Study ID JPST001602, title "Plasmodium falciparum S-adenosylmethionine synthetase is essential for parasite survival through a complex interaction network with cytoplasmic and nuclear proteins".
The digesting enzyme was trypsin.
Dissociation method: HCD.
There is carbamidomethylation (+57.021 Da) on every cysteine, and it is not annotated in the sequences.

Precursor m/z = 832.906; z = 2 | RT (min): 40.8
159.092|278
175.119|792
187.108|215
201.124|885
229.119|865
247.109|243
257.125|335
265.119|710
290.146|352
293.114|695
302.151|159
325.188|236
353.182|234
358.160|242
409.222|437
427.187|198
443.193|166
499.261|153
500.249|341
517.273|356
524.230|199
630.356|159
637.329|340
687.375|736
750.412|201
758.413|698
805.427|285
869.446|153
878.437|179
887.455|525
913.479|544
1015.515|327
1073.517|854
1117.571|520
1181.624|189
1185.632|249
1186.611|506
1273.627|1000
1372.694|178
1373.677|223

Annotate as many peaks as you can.
175.119 [y1], 265.119 [a2], 293.114 [b2], 409.222 [y3], 637.329 [y5], 750.412 [y6], 913.479 [y7], 1073.517 [y8], 1273.627 [y10], 1372.694 [y11]

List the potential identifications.
EYVSLCYILDAYR [almost certain]

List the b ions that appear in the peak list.
b2.

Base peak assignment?
Identity of m/z 1273.627: y10 - the last 10 residues (SLCYILDAYR), charge 1+.